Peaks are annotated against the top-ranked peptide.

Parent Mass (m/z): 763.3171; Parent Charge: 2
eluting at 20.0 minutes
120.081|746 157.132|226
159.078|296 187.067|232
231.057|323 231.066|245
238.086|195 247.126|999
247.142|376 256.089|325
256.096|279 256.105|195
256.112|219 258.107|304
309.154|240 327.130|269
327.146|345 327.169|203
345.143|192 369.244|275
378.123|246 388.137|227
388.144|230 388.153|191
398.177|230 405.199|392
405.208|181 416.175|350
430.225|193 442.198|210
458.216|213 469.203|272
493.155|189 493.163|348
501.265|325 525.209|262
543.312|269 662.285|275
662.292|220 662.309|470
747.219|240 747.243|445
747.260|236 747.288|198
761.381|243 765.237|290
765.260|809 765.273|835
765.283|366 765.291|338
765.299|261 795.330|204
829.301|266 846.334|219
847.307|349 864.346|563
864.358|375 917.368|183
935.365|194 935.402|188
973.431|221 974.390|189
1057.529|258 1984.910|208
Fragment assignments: 120.08 (imm(F)), 231.06 (b2), 247.13 (y2), 258.11 (int AGE), 378.12 (b3), 388.14 (int DSNA), 405.20 (y4), 493.16 (b4), 662.29 (y7), 747.26 (b7-H2O), 761.38 (y8), 765.27 (b7), 846.33 (b8-H2O), 847.31 (b8-NH3), 864.35 (b8), 917.37 (b9-H2O), 935.37 (b9), 974.39 (b10-H2O)
Sequences that fit: {"DDFDSNAVAGESALD": 0.99}
Explained intensity: 34%
Backbone bonds with an ion: 8 of 14
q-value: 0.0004
Protein: Importin-5 (IPO5, O00410)
Residues: 330-344
Protein's organism: Homo sapiens

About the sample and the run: Sample species: Homo sapiens. The sample: run type: fraction series; strain: IHW09090; material: HLA-homozygous B lymphoblastoid cells; medium: RPMI with 15% fetal bovine serum and sodium pyruvate; extract: HLA-DQ-bound peptides (SPVL3 antibody affinity eluate); fraction: RP-HPLC fraction 20. A protease was not used on the sample before the peptides were measured. Analysis was carried out on TripleTOF 5600.